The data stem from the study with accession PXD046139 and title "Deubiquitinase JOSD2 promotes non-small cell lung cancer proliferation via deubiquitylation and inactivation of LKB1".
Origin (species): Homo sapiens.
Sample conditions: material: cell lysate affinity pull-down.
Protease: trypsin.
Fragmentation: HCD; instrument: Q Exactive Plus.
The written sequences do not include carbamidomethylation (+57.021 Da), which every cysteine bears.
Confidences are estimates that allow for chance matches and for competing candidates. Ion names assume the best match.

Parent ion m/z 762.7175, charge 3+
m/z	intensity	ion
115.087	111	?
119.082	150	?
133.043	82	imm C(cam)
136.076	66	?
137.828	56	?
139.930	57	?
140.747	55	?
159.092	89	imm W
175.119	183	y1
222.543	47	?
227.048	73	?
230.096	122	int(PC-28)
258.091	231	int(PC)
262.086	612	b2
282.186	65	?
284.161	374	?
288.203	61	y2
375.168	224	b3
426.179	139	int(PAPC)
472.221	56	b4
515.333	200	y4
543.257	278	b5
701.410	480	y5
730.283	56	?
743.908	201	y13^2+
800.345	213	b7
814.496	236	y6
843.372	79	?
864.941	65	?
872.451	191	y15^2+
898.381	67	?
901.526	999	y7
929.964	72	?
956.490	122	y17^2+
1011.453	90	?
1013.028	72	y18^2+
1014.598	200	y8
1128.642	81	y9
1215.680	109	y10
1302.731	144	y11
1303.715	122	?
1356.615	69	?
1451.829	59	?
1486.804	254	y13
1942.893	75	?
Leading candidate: TCLPAPCPSSSNISLWNILR - 99%
Calculated mass: 2285.1297 Da
Precursor mass error: +0.4 ppm
Intensity explained: 76%
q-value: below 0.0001
From protein: Oxysterol-binding protein-related protein 3 (OSBPL3, Q9H4L5)
Residues: 514-533
Species: Homo sapiens
Residues the ladder does not order: T1-C2, P6-C7, P8-S9, N17-I18